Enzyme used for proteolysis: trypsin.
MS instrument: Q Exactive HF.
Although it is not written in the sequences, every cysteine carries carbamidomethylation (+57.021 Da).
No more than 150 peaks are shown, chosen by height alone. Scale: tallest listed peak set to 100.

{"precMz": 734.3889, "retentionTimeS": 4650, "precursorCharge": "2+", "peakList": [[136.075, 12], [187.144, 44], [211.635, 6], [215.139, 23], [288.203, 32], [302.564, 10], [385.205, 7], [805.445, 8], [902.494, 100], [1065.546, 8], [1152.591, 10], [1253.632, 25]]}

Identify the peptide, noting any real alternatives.
#1 TLTSYPSLTTDLR: high, 99%

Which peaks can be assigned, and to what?
* 288.20 = y2
* 805.45 = y7
* 902.49 = y8
* 1152.59 = y10
* 1253.63 = y11
* 215.14 = b2
* 1065.55 = b10
* 385.21 = b4-H2O
* 187.14 = a2
* 136.08 = Y immonium

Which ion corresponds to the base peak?
At m/z 902.494: y8, corresponding to the last 8 residues (PSLTTDLR), charge 1+.

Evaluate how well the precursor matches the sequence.
theoretical_mz=734.3881; error=+1.1 ppm.

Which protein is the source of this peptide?
Type 1 glutamine amidotransferase (NMQ05_13820, A0ACD4B430, Microbacterium maritypicum), residues 122 to 134; it is shared, with other genes numbering 1.

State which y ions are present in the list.
y2, y7, y8, y10 and y11.